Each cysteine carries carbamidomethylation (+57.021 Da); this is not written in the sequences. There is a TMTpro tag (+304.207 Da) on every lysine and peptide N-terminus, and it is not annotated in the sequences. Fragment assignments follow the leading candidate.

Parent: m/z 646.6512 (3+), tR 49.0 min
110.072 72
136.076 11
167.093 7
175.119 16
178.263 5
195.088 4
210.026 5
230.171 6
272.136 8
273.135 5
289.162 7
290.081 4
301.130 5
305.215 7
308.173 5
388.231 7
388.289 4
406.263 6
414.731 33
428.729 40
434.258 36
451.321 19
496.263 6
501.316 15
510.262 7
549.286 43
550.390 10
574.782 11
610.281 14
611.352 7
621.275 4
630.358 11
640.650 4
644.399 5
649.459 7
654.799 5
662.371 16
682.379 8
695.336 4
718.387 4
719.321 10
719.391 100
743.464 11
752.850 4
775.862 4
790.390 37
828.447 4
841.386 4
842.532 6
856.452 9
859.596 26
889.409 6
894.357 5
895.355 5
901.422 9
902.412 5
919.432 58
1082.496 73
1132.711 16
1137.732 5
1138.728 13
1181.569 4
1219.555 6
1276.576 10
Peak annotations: 719.391 b4, 1082.496 y8, 110.072 H immonium, 919.432 y7, 549.286 b2, 428.729 b5^2, 790.390 y6, 434.258 b1, 662.371 b3, 175.119 y1, 501.316 y4, 610.281 y9^2, 630.358 y5, 136.076 Y immonium, 574.782 b7^2, 1276.576 y10, 719.321 b9^2, 901.422 y7-H2O, 856.452 b5, 272.136 y2-NH3, 305.215 whole tag, 167.093 GH-CO internal, 388.231 y3, 289.162 y2, 510.262 b6^2, 1219.555 y9, 406.263 a1, 301.130 HY internal, 902.412 y7-NH3, 273.135 HY-CO internal, 308.173 LGH internal, 654.799 b8^2, 775.862 b10^2, 195.088 GH internal, 290.081 EC internal, 640.650 p-H2O^3, 695.336 y11^2, 752.850 y12^2
Rank 1: EDLGHYECELVNR [very strong]
Theoretical neutral mass: 1936.9274 Da | Matched intensity: 75% | Backbone bonds with an ion: 12 of 12 | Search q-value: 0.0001 | Taxon: Mus musculus | Neutral mass: 1936.932 Da | Order taken from the database: none

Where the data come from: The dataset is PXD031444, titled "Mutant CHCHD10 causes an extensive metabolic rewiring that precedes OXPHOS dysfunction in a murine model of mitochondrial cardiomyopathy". The sample under study is from Mus musculus. Recorded for this sample: material: heart. Proteins were digested with trypsin. MS instrument: Orbitrap Fusion Lumos | fragmentation: HCD.